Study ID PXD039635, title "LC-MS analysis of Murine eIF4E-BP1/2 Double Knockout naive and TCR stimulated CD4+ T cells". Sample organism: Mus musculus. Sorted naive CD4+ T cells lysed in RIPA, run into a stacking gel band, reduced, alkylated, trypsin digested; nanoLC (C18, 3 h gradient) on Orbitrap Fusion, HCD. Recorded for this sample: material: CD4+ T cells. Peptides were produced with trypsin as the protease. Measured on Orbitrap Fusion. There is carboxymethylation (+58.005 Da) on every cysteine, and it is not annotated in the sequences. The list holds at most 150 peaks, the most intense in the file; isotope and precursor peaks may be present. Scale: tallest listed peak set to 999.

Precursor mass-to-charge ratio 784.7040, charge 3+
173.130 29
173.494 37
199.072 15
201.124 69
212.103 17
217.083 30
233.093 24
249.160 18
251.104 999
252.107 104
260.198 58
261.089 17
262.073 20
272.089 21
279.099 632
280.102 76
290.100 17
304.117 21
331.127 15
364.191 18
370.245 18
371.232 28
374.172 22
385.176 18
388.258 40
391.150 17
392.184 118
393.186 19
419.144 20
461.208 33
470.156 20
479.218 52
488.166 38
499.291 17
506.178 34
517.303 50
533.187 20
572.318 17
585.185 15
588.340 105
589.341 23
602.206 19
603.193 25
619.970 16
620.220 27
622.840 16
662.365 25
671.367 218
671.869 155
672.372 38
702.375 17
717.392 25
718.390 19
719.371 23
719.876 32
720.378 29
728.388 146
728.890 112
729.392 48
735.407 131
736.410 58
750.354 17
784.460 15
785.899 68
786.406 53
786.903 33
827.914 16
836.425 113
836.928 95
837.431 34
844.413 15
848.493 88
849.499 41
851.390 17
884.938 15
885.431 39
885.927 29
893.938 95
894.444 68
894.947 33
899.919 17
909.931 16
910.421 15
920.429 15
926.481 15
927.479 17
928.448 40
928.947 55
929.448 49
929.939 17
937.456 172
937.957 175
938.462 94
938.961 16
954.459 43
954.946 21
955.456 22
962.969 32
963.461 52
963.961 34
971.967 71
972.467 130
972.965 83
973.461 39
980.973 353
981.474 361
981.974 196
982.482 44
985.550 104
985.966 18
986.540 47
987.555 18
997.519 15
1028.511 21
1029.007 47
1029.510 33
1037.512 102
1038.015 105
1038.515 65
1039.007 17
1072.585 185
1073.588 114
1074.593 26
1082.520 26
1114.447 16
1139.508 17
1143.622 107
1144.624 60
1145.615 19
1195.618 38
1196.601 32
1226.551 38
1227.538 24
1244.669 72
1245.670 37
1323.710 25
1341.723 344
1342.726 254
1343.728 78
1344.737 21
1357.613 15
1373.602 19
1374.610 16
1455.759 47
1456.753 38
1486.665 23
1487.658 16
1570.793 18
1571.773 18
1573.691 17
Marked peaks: internal LS-28 = 173.130, internal DT-18 = 199.072, internal LS = 201.124, internal NP = 212.103, internal DT = 217.083, a2 = 251.104, a2 M+1 = 252.107, y2 = 260.198, b2-18 = 261.089, internal SSD-18 = 272.089, b2 = 279.099, b2 M+1 = 280.102, internal SSD = 290.100, internal SDT = 304.117, internal TDN = 331.127, a3 = 364.191, y3-18 = 370.245, y3-17 = 371.232, b3-18 = 374.172, y3 = 388.258, internal SSDT = 391.150, b3 = 392.184, b3 M+1 = 393.186, internal SDTD = 419.144, b4-18 = 461.208, b4 = 479.218, y4-18 = 499.291, y4 = 517.303, y10^2 = 572.318, y5 = 588.340, y5 M+1 = 589.341, y11^2 = 622.840, y12-18^2 = 662.365, y12^2 = 671.367, y12^2 M+1 = 671.869, y12^2 M+2 = 672.372, y6-18 = 717.392, y6-18 M+1 = 718.390, y13-17^2 = 719.876, y13-17^2 M+1 = 720.378, y13^2 = 728.388, y13^2 M+1 = 728.890, y13^2 M+2 = 729.392, y6 = 735.407, y6 M+1 = 736.410, y15-17^2 = 827.914, y15^2 = 836.425, y15^2 M+1 = 836.928, y15^2 M+2 = 837.431, y7 = 848.493, y7 M+1 = 849.499, y16-18^2 = 884.938, y16-17^2 = 885.431, y16-17^2 M+1 = 885.927, y16^2 = 893.938, y16^2 M+1 = 894.444, y16^2 M+2 = 894.947, y17-18^2 = 928.448, y17-17^2 = 928.947, y17-17^2 M+1 = 929.448, y17^2 = 937.456, y17^2 M+1 = 937.957, y17^2 M+2 = 938.462, y17^2 M+3 = 938.961, y18-18^2 = 971.967, y18-17^2 = 972.467, y18-17^2 M+1 = 972.965, y18-17^2 M+2 = 973.461, y18^2 = 980.973, y18^2 M+1 = 981.474, y18^2 M+2 = 981.974, y18^2 M+3 = 982.482, y8 = 985.550, y19-18^2 = 1028.511, y19-17^2 = 1029.007, y19-17^2 M+1 = 1029.510, y19^2 = 1037.512, y19^2 M+1 = 1038.015, y19^2 M+2 = 1038.515, y9 = 1072.585, y9 M+1 = 1073.588, y9 M+2 = 1074.593, y10 = 1143.622, y10 M+1 = 1144.624, y11 = 1244.669, y11 M+1 = 1245.670, y12-18 = 1323.710, y12 = 1341.723, y12 M+1 = 1342.726, y12 M+2 = 1343.728, y12 M+3 = 1344.737, y13 = 1455.759, y13 M+1 = 1456.753, y14 = 1570.793
Shortlist:
#1 DYLSSDTDNPTASHLFAEQLK, 0.99
Modifications: none
Chemical formula: C102H154N26O38
Calculated mass: 2351.0917 Da
Mass error: -0.7 ppm
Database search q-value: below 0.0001
Protein match: Unconventional myosin-Ig (Myo1g, Q5SUA5)
Position in protein: 844-864
Precursor neutral mass: 2351.090 Da